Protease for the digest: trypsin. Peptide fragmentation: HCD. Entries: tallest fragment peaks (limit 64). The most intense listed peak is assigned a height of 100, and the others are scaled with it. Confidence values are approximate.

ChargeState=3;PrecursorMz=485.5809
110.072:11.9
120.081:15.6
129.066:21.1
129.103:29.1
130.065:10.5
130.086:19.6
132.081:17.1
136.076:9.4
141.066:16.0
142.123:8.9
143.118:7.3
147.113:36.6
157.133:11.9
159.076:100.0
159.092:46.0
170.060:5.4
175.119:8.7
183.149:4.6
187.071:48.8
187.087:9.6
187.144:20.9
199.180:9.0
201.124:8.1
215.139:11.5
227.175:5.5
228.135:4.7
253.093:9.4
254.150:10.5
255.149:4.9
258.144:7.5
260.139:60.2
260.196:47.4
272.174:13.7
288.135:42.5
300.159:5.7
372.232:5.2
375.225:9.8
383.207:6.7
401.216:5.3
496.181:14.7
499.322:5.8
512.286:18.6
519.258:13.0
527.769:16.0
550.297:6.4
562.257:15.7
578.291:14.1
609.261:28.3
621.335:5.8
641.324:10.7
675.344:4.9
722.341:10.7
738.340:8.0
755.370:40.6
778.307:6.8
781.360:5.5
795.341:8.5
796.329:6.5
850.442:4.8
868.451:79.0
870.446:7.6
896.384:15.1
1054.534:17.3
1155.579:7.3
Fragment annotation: 147.113 = y_1 +K; 260.196 = y_2 +I; 375.225 = y_3 +D; 512.286 = y_4 +H; 641.324 = y_5 +E; 755.370 = y_6 +N; 868.451 = y_7 +L; 1054.534 = y_8 +W; 527.769 = y_8²⁺; 1155.579 = y_9 +T; 578.291 = y_9²⁺; 187.071 = b_2 +DA; 300.159 = b_3 +I; 129.103 = y_1-H2O; 130.086 = y_1-NH3; 738.340 = y_6-NH3; 850.442 = y_7-H2O; 519.258 = y_8-NH3²⁺; 159.076 = a_2; 187.144 = internal IT-CO; 215.139 = internal IT; 228.135 = internal LN; 253.093 = internal HD; 260.139 = internal TW-CO; 288.135 = internal TW; 383.207 = internal ITW-H2O; 401.216 = internal ITW; 496.181 = internal NEHD; 110.072 = immonium H; 159.092 = immonium W
Suggested sequence: DAITWLNEHDIK
Estimated probability: 0.99
Close rivals: -
PTMs: none; Mass error: +0.5 ppm; Bond coverage: 10 of 11; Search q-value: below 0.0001